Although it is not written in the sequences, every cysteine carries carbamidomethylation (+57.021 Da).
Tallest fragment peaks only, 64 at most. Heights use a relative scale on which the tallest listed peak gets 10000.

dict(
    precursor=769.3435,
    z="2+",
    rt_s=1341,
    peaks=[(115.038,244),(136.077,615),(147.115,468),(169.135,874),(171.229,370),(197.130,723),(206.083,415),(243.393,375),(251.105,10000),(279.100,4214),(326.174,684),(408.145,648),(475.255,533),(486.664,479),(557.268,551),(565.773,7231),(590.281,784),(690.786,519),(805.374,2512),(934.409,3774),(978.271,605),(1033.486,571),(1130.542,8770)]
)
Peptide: DYEPVENTDEAQK
Probability: 99%
Elemental formula: C64H96N16O28; Mass error: +9.4 ppm; Intensity explained: 93%; From protein: ADP-ribosylation factor GTPase-activating protein 3 (ARFGAP3, Q9NP61); Protein positions: 407-419; Residues whose order the peaks leave open: D1-Y2, N7-T8, E10-Q12
Peak annotations: 136.08 imm(Y); 147.12 y1; 169.14 int(PV-CO); 197.13 int(PV); 251.11 a2; 279.10 b2; 326.17 int(EPV); 408.15 b3; 475.26 y4; 557.27 y10-NH3++; 565.77 y10++; 590.28 y5; 805.37 y7; 934.41 y8; 1033.49 y9; 1130.54 y10

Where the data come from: The biological material was derived from Homo sapiens. Fragmentation: HCD.